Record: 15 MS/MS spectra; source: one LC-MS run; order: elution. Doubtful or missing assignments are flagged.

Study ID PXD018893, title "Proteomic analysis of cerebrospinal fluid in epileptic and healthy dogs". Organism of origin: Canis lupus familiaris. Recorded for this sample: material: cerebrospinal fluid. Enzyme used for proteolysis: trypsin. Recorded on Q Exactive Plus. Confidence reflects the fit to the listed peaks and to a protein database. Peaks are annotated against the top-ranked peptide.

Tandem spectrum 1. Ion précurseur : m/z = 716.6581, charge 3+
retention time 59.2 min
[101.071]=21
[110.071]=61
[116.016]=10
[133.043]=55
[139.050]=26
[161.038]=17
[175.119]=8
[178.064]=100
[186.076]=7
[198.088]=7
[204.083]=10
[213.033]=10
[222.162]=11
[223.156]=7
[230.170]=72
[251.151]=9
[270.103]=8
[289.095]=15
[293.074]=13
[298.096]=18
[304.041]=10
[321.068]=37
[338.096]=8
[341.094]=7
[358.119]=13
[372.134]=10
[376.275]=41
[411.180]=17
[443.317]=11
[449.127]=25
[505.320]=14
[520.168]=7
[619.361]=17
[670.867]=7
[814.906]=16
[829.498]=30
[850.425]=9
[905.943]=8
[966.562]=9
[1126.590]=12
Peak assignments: 101.071 -> imm(Q), 110.071 -> imm(H), 133.043 -> a1, 223.156 -> int HL-28, 230.170 -> whole tag, 251.151 -> int HL, 270.103 -> int C[Carbamidomethyl]H-28, 289.095 -> int C[Carbamidomethyl]Q, 293.074 -> a2, 298.096 -> int C[Carbamidomethyl]H, 321.068 -> b2, 376.275 -> y1, 411.180 -> int IC[Carbamidomethyl]H, 449.127 -> b3, 505.320 -> y2, 520.168 -> b4, 619.361 -> y3, 670.867 -> y9^2+, 814.906 -> y12^2+, 829.498 -> y5, 850.425 -> y13^2+, 905.943 -> y14-17^2+, 966.562 -> y6, 1126.590 -> y7
Assignment: C[Carbamidomethyl]C[Carbamidomethyl]QAGC[Carbamidomethyl]ATIC[Carbamidomethyl]HLPNEK[TMT6plex] (prob. 0.99)
Formula: C83[13C]4H143N26[15N]O28S4; Cleavages seen: 10 of 15; Neutral mass: 2146.952 Da

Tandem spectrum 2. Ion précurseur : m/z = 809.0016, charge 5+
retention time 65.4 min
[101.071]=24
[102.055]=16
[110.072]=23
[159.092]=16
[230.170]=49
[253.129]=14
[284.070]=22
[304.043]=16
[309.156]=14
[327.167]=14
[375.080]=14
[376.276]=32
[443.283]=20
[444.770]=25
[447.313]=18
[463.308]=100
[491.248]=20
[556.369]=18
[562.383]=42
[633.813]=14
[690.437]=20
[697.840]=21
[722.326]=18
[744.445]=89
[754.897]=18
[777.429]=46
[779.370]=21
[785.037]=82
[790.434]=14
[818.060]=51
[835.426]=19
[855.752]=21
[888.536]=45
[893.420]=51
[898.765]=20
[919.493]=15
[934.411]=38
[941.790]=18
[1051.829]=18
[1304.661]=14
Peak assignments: 101.071 -> imm(Q), 102.055 -> imm(E), 110.072 -> imm(H), 230.170 -> whole tag, 309.156 -> int QPT-18, 327.167 -> int QPT, 376.276 -> y1, 444.770 -> y6^2+, 463.308 -> y2, 562.383 -> y3, 690.437 -> y4, 785.037 -> b16^3+, 818.060 -> b17^3+, 835.426 -> b10^2+, 855.752 -> b18^3+, 888.536 -> y6, 898.765 -> b19^3+, 941.790 -> b20^3+, 1051.829 -> b23^3+
Assignment: [TMT6plex]-EHSNIK[TMT6plex]EEEDHTQSDDVLEESN[Deamidated]QPTQVSK[TMT6plex] (prob. 0.45); [TMT6plex]-EHSNIK[TMT6plex]EEEDHTQSDDVLEESNQ[Deamidated]PTQVSK[TMT6plex] (prob. 0.15); [TMT6plex]-EHSNIK[TMT6plex]EEEDHTQ[Deamidated]SDDVLEESNQPTQVSK[TMT6plex] (prob. 0.15); [TMT6plex]-EHSNIK[TMT6plex]EEEDHTQSDDVLEESNQPTQVSK[TMT6plex] as its M+1 isotope (prob. 0.10)
Neutral mass: 4039.972 Da

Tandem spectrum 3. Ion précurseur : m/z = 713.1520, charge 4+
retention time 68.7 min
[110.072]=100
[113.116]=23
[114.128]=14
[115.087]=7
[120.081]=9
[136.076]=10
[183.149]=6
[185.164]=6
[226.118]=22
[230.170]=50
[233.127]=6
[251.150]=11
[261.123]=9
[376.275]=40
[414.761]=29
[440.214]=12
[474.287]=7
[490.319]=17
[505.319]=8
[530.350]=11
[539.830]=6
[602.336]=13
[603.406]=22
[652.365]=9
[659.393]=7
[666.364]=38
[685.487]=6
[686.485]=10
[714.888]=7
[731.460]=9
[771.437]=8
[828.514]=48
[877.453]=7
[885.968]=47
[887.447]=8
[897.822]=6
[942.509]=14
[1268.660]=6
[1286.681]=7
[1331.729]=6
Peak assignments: 110.072 -> imm(H), 226.118 -> int QP, 230.170 -> whole tag, 251.150 -> int LH, 376.275 -> y1, 414.761 -> y5^2+, 440.214 -> int PIND, 490.319 -> y2, 539.830 -> y7^2+, 602.336 -> b6^2+, 603.406 -> y3, 666.364 -> b7^2+, 714.888 -> b8^2+, 731.460 -> y4, 771.437 -> b9^2+, 828.514 -> y5, 877.453 -> b11-17^2+, 885.968 -> b11^2+, 942.509 -> b12^2+, 1331.729 -> b7
Assignment: [TMT6plex]-TEK[TMT6plex]EQEQPINDLHPQLNK[TMT6plex] as its M+1 isotope (prob. 0.99)
Formula: C116[13C]12H209N30[15N]3O39; Cleavages seen: 11 of 17; Neutral mass: 2848.579 Da (M+1 peak)

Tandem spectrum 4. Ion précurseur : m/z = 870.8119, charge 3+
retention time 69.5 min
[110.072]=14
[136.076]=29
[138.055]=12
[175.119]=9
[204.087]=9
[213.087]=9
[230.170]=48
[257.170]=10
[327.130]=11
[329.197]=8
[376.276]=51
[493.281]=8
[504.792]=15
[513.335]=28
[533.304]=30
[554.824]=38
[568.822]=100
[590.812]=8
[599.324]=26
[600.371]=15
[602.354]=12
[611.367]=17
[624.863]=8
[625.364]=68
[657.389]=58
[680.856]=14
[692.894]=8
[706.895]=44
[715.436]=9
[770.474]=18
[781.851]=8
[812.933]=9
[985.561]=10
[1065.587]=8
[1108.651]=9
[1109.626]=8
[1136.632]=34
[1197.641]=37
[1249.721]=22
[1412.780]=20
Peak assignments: 110.072 -> imm(H), 136.076 -> imm(Y), 213.087 -> int PD, 230.170 -> whole tag, 257.170 -> y2^2+, 327.130 -> int PDN, 329.197 -> y4^2+, 376.276 -> y1, 493.281 -> y7^2+, 504.792 -> b4^2+, 513.335 -> y2, 533.304 -> b5^2+, 568.822 -> b6^2+, 590.812 -> y9-17^2+, 599.324 -> y9^2+, 600.371 -> y3, 625.364 -> b7^2+, 657.389 -> y4, 680.856 -> y10^2+, 706.895 -> b8^2+, 770.474 -> y5, 812.933 -> b10^2+, 985.561 -> y7, 1065.587 -> b5, 1136.632 -> b6, 1197.641 -> y9, 1249.721 -> b7, 1412.780 -> b8
Assignment: [TMT6plex]-K[TMT6plex]EYEGAIYPDNTIGSHK[TMT6plex] as its M+1 isotope (prob. 0.99)
Formula: C109[13C]12H188N25[15N]3O35; Cleavages seen: 11 of 16; Neutral mass: 2609.414 Da (M+1 peak)

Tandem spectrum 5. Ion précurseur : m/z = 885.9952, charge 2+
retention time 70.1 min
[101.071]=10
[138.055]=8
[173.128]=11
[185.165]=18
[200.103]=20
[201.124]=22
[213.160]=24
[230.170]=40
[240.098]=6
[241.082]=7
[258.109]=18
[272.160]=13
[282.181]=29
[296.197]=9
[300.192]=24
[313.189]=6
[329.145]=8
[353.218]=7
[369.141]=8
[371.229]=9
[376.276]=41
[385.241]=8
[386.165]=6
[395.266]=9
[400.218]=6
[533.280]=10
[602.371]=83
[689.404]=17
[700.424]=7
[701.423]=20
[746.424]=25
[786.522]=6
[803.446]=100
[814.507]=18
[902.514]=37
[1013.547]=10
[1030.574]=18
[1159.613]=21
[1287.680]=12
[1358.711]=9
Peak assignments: 101.071 -> imm(Q), 173.128 -> int LS-28, 185.165 -> a2, 200.103 -> int AQ, 201.124 -> int LS, 213.160 -> b2, 230.170 -> whole tag, 240.098 -> int QE-18, 258.109 -> int QE, 272.160 -> int SLA, 282.181 -> b3-18, 300.192 -> b3, 313.189 -> int LAQ, 329.145 -> int AQE, 376.276 -> y1, 386.165 -> int QEQ, 395.266 -> b4-18, 400.218 -> int SLAQ, 602.371 -> y3, 689.404 -> y4, 746.424 -> y5, 803.446 -> y6, 902.514 -> y7, 1013.547 -> y8-17, 1030.574 -> y8, 1159.613 -> y9, 1287.680 -> y10, 1358.711 -> y11
Assignment: VLSLAQEQVGGSPEK[TMT6plex] (prob. 0.99)
Formula: C74[13C]4H132N19[15N]O26; Cleavages seen: 12 of 14; Neutral mass: 1769.976 Da

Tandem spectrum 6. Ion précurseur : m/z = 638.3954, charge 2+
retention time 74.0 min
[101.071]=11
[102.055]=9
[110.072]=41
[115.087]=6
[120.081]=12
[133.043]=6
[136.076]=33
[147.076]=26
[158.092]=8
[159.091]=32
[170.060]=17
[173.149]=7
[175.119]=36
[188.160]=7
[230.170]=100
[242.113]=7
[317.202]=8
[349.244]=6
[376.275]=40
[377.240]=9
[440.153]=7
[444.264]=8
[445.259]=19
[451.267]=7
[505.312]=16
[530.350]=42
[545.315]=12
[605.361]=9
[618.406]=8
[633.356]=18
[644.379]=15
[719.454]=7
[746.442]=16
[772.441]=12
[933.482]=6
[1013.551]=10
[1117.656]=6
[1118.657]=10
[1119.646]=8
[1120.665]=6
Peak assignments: 101.071 -> imm(Q), 120.081 -> imm(F), 230.170 -> whole tag, 349.244 -> a1, 376.275 -> y1, 377.240 -> b1, 530.350 -> y3, 605.361 -> a3, 633.356 -> b3, 746.442 -> b4
Assignment: [TMT6plex]-FQQLPGK[TMT6plex] (prob. 0.85)
Formula: C54[13C]8H100N12[15N]2O14; Cleavages seen: 4 of 6; Neutral mass: 1274.776 Da

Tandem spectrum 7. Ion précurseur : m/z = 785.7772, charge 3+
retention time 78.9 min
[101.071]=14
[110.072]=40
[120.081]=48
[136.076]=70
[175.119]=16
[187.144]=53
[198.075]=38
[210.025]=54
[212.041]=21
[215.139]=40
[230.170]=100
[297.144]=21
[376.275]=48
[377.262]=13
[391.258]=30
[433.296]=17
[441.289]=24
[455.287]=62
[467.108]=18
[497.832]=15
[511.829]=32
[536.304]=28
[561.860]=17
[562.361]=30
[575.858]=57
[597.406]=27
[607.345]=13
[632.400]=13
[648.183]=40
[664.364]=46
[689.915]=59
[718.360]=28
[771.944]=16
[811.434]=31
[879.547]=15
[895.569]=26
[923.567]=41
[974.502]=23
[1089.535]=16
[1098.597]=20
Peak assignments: 101.071 -> imm(Q), 110.072 -> imm(H), 120.081 -> imm(F), 136.076 -> imm(Y), 230.170 -> whole tag, 376.275 -> y1, 391.258 -> b3^2+, 455.287 -> b4^2+, 511.829 -> b5^2+, 536.304 -> y2, 575.858 -> b6^2+, 607.345 -> y3, 632.400 -> b7^2+, 664.364 -> y4, 689.915 -> b8^2+, 811.434 -> y5, 974.502 -> y6
Assignment: [TMT6plex]-K[TMT6plex]GHQLQLDYFGAC[Carbamidomethyl]K[TMT6plex] as its M+3 isotope (prob. 0.99)
Formula: C98[13C]12H173N24[15N]3O27S; Cleavages seen: 11 of 13; Neutral mass: 2354.310 Da (M+3 peak)

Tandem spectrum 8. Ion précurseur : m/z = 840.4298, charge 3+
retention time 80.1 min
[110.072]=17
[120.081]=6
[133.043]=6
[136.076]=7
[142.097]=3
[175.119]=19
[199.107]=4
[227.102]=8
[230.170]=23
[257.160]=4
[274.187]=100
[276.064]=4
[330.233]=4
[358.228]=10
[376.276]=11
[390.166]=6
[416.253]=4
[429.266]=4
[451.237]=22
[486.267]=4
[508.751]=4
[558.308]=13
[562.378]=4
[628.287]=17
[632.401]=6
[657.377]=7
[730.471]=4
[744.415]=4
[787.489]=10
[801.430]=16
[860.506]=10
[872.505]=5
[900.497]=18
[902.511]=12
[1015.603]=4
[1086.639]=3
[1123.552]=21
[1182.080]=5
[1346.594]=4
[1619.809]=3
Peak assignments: 133.043 -> imm(C(cam)), 136.076 -> imm(Y), 175.119 -> y1, 199.107 -> int PE-28, 227.102 -> int PE, 230.170 -> whole tag, 257.160 -> y2-17, 274.187 -> y2, 276.064 -> int N[Deamidated]C[Carbamidomethyl], 330.233 -> a1, 358.228 -> b1, 390.166 -> int PEY, 429.266 -> b2, 451.237 -> y7^2+, 486.267 -> y4, 508.751 -> y8^2+, 558.308 -> b3, 657.377 -> b4, 744.415 -> b5, 801.430 -> b6, 872.505 -> a7, 900.497 -> b7, 1123.552 -> b18^2+
Assignment: [TMT6plex]-QAEVSGVPEYLTN[Deamidated]C[Carbamidomethyl]VRPDVR (prob. 0.98)
Formula: C105[13C]4H176N29[15N]O36S; Cleavages seen: 12 of 19; Neutral mass: 2518.268 Da

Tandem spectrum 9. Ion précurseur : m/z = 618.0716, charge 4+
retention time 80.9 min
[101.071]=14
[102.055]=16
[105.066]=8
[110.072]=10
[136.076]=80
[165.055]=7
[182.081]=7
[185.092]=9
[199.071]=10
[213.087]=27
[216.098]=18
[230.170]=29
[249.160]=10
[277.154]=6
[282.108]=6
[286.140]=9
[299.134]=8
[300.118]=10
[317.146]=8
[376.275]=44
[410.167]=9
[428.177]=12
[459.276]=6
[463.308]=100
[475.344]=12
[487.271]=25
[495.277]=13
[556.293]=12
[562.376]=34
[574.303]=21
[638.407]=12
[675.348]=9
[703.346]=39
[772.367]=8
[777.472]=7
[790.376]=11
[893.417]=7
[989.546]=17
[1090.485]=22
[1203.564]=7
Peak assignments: 101.071 -> imm(Q), 102.055 -> imm(E), 136.076 -> imm(Y), 185.092 -> int PD-28, 213.087 -> int PD, 216.098 -> int SQ, 230.170 -> whole tag, 249.160 -> int LY-28, 277.154 -> int LY, 282.108 -> int PDS-18, 286.140 -> int GDL, 300.118 -> int PDS, 376.275 -> y1, 428.177 -> int PDSQ, 459.276 -> a3, 463.308 -> y2, 487.271 -> b3, 495.277 -> y7^2+, 556.293 -> b4-18, 562.376 -> y3, 574.303 -> b4, 675.348 -> a5, 703.346 -> b5, 772.367 -> b6-18, 777.472 -> y5, 790.376 -> b6, 989.546 -> y7, 1090.485 -> b9, 1203.564 -> b10
Assignment: [TMT6plex]-EGASESQGDLYLPDSQVSK[TMT6plex] as its M+1 isotope (prob. 0.99)
Formula: C100[13C]8H172N24[15N]2O39; Cleavages seen: 11 of 18; Neutral mass: 2468.257 Da (M+1 peak)

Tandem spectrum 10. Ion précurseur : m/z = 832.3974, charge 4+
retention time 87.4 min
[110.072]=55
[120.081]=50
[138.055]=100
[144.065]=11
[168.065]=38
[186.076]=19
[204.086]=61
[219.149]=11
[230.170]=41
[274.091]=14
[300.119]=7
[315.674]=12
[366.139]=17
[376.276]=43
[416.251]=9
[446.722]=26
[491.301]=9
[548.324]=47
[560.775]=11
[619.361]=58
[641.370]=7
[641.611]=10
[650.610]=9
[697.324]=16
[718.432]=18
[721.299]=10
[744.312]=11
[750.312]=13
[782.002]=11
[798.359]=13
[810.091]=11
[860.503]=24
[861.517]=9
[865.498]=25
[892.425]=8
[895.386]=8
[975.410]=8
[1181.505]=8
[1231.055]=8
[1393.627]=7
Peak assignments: 110.072 -> imm(H), 120.081 -> imm(F), 230.170 -> whole tag, 300.119 -> int PDS, 315.674 -> b3^2+, 376.276 -> y1, 446.722 -> b5^2+, 491.301 -> y2, 548.324 -> y3, 560.775 -> b7^2+, 619.361 -> y4, 650.610 -> b15^3+, 697.324 -> b10^2+, 718.432 -> y5, 721.299 -> b17^3+, 750.312 -> b18^3+, 798.359 -> b12^2+, 865.498 -> y6, 892.425 -> b5, 895.386 -> b14^2+, 975.410 -> b15^2+, 1181.505 -> b19^2+, 1231.055 -> b20^2+, 1393.627 -> b10
Assignment: [TMT6plex]-REDFDVESADSN[Deamidated]GHC[Carbamidomethyl]PDSLVFVAGDK[TMT6plex] as its M+1 isotope (prob. 0.90)
Formula: C136[13C]8H219N35[15N]2O51S; Cleavages seen: 16 of 25; Neutral mass: 3325.560 Da (M+1 peak)

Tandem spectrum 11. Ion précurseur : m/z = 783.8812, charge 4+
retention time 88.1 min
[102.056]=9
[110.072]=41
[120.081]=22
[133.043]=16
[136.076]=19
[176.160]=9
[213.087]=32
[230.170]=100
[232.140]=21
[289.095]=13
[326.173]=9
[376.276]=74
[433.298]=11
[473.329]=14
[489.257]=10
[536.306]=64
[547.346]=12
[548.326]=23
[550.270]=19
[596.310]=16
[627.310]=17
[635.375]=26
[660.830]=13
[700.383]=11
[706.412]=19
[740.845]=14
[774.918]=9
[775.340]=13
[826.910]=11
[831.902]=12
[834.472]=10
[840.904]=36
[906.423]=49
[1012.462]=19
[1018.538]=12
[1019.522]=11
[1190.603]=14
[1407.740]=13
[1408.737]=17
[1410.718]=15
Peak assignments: 102.056 -> imm(E), 133.043 -> imm(C(cam)), 213.087 -> int PD, 230.170 -> whole tag, 289.095 -> int C[Carbamidomethyl]GA, 326.173 -> int PDI, 376.276 -> y1, 489.257 -> b4^2+, 536.306 -> y2, 596.310 -> b6^2+, 635.375 -> y3, 660.830 -> b7^2+, 706.412 -> y4, 740.845 -> b8^2+, 831.902 -> b10-18^2+, 834.472 -> y6, 840.904 -> b10^2+, 906.423 -> b11^2+, 1012.462 -> b13^2+
Assignment: [TMT6plex]-DC[Carbamidomethyl]K[TMT6plex]DVDEC[Carbamidomethyl]SIMPDIC[Carbamidomethyl]GAAVC[Carbamidomethyl]K[TMT6plex] as its M+2 isotope (prob. 0.99)
Formula: C120[13C]12H219N30[15N]3O43S5; Cleavages seen: 12 of 20; Neutral mass: 3131.496 Da (M+2 peak)

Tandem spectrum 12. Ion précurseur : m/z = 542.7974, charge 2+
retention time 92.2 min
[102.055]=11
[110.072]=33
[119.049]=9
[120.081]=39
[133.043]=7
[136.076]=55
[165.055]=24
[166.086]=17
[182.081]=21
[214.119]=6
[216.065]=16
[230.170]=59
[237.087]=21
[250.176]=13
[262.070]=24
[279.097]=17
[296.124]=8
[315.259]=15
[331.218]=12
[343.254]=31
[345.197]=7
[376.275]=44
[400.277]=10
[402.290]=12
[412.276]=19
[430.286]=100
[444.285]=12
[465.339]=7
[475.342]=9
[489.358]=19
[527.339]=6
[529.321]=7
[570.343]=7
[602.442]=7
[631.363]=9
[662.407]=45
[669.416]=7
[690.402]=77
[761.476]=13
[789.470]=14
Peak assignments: 136.076 -> imm(Y), 182.081 -> y1, 214.119 -> int VN, 230.170 -> whole tag, 279.097 -> y2-17, 296.124 -> y2, 315.259 -> a1, 343.254 -> b1, 402.290 -> a2, 412.276 -> b2-18, 430.286 -> b2, 527.339 -> b3, 662.407 -> a4, 690.402 -> b4, 761.476 -> a5, 789.470 -> b5
Assignment: [TMT6plex]-LSPYVNY (prob. 0.99)
Formula: C49[13C]4H78N9[15N]O14; Cleavages seen: 6 of 6; Neutral mass: 1083.580 Da

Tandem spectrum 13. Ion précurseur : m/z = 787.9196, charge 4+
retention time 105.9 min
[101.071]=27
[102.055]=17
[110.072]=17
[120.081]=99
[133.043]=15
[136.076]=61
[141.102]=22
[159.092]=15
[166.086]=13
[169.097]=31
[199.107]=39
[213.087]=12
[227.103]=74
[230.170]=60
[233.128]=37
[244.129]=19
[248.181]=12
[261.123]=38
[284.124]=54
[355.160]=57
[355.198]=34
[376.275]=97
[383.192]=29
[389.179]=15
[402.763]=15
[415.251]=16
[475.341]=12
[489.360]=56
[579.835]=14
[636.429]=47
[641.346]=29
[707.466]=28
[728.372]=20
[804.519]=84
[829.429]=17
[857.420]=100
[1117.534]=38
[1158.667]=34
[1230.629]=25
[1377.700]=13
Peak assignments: 101.071 -> imm(Q), 102.055 -> imm(E), 120.081 -> imm(F), 136.076 -> imm(Y), 141.102 -> int PA-28, 169.097 -> int PA, 199.107 -> int TP, 227.103 -> int PE, 230.170 -> whole tag, 233.128 -> int PY-28, 261.123 -> int PY, 284.124 -> int GPE, 355.160 -> int PEQ, 376.275 -> y1, 383.192 -> int PEGV, 402.763 -> y5^2+, 415.251 -> b3, 489.360 -> y2, 579.835 -> y8^2+, 636.429 -> y3, 641.346 -> b5, 707.466 -> y4, 728.372 -> b6, 804.519 -> y5, 829.429 -> a7, 857.420 -> b7, 1117.534 -> b9, 1158.667 -> y8, 1230.629 -> b10, 1377.700 -> b11
Assignment: [TMT6plex]-GAGPESEPYIFQTPEGVPEQPAFLK[TMT6plex] as its M+2 isotope (prob. 0.99)
Formula: C140[13C]8H222N30[15N]2O43; Cleavages seen: 13 of 24; Neutral mass: 3147.649 Da (M+2 peak)

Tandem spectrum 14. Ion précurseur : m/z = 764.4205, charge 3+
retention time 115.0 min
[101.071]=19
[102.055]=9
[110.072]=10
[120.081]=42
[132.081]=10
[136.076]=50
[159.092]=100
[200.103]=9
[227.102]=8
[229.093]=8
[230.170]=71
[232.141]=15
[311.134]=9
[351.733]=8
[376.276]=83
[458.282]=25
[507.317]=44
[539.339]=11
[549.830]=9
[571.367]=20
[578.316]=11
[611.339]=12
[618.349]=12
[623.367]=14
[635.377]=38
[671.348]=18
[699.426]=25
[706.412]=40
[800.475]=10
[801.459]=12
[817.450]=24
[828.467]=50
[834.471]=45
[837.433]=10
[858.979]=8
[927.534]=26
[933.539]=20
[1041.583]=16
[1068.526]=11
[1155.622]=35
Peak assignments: 101.071 -> imm(Q), 102.055 -> imm(E), 159.092 -> imm(W), 200.103 -> int QA, 229.093 -> int NN, 230.170 -> whole tag, 376.276 -> y1, 458.282 -> b2, 507.317 -> y2, 571.367 -> b3, 618.349 -> y3-17, 635.377 -> y3, 699.426 -> b4, 706.412 -> y4, 800.475 -> a5, 817.450 -> y5-17, 828.467 -> b5, 834.471 -> y5, 927.534 -> b6, 933.539 -> y6, 1041.583 -> b7, 1155.622 -> b8
Assignment: [TMT6plex]-LDLQEVNNW[Oxidation]VQAQMK[TMT6plex] as its M+1 isotope (prob. 0.90)
Formula: C95[13C]8H166N24[15N]2O30S; Cleavages seen: 13 of 14; Neutral mass: 2290.240 Da (M+1 peak)

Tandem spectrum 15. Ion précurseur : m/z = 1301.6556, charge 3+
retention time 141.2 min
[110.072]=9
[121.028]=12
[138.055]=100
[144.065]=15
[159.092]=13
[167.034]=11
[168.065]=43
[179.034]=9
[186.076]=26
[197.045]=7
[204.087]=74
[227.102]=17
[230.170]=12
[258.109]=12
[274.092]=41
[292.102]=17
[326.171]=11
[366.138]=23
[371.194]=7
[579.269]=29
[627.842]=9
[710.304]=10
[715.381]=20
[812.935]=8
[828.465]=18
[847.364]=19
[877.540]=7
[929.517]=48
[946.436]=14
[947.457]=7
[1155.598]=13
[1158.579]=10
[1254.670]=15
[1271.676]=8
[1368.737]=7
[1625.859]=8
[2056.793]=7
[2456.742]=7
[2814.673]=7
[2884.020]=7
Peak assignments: 110.072 -> imm(H), 159.092 -> imm(W), 230.170 -> whole tag, 326.171 -> int PEV, 371.194 -> int QEL, 579.269 -> y4, 710.304 -> y5, 715.381 -> b4, 828.465 -> b5, 847.364 -> y6, 929.517 -> b6, 946.436 -> y7, 1155.598 -> b8, 1158.579 -> y9, 1254.670 -> b9, 1271.676 -> y10
Assignment: [TMT6plex]-VEQELTPEVLQEWLDEMTETLLVVHMPC[Carbamidomethyl]FR as its M+2 isotope (prob. 0.90)
Formula: C171[13C]4H275N40[15N]O53S3; Cleavages seen: 11 of 29; Neutral mass: 3901.945 Da (M+2 peak)